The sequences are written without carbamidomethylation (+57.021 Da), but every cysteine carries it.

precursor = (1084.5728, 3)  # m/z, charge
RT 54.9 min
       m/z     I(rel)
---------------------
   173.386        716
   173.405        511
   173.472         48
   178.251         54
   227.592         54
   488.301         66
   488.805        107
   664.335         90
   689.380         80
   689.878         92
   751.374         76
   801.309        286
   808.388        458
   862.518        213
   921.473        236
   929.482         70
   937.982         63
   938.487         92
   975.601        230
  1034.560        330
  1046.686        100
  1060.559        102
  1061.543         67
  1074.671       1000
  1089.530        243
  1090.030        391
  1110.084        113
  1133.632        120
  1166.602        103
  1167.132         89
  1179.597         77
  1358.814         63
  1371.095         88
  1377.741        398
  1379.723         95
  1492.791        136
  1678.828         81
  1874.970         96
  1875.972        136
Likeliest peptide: VRPLPGLELVPWTDGEDPFVLLGSMISDAK, probable, 90%
Mods: none | Elemental formula: C149H235N35O44S | Calculated monoisotopic mass: 3250.6948 Da | Mass error: +0.5 ppm | Matched intensity: 64%
Peaks accounted for:
- b10, 1074.671
- y8, 808.388
- y13, 1377.741
- y20^2+ M+1, 1090.030
- y10, 1034.560
- y20^2+, 1089.530
- y9, 921.473
- b9, 975.601
- b8, 862.518
- b17 M+1, 1875.972
- y14, 1492.791
- y11, 1133.632
- b17, 1874.970
- b17^2+ M+1, 938.487
- y13^2+ M+1, 689.878
- y6, 664.335
- y16, 1678.828
- y13^2+, 689.380
- y7, 751.374
- b17-17^2+, 929.482
- b9^2+, 488.301
- b17^2+, 937.982

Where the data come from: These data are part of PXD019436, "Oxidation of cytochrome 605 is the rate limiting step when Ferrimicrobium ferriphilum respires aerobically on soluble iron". Organism(s): Ferrimicrobium acidiphilum DSM 19497. Recorded for this sample: run type: fraction series; strain: DSM 19497; material: cells; fraction: basic reverse phase fraction 06. For digestion, trypsin was used. Which instrument and fragmentation? Orbitrap Fusion and HCD.